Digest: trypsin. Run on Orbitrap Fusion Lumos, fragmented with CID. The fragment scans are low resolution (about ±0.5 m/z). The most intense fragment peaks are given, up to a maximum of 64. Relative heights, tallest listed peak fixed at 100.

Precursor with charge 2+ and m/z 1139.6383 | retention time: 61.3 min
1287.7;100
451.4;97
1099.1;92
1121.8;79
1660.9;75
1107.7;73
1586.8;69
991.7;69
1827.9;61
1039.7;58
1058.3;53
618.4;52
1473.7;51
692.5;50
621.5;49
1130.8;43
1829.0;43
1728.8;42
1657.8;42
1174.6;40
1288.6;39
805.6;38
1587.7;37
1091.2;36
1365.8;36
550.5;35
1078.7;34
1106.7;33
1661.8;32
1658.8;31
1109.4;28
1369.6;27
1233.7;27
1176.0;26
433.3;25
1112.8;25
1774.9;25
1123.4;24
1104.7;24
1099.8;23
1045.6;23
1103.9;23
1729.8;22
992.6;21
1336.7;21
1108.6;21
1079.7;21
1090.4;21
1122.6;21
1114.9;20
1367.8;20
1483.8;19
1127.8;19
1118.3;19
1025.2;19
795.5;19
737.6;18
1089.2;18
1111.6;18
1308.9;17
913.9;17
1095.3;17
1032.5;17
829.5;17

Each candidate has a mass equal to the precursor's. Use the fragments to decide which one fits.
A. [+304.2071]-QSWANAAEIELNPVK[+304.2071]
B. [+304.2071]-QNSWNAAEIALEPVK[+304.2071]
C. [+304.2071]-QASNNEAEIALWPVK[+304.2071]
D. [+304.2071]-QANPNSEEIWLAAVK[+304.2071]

[+304.2071]-QANPNSEEIWLAAVK[+304.2071], choice D. Matched b and y ions: 5 for A, 5 for B, 7 for C and 21 for D.

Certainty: very strong
Fragment ions:
433.3 b1
451.4 y1
550.5 y2
618.4 b3
621.5 y3
692.5 y4
805.6 y5
829.5 b5
991.7 y6
992.6 y6 isotope
1045.6 b7
1104.7 y7
1130.8 p-H2O 2+
1174.6 b8
1233.7 y8
1287.7 b9
1288.6 b9 isotope
1473.7 b10
1586.8 b11
1587.7 b11 isotope
1657.8 b12
1658.8 b12 isotope
1660.9 y12
1661.8 y12 isotope
1728.8 b13
1729.8 b13 isotope
1774.9 y13
1827.9 b14
1829.0 b14 isotope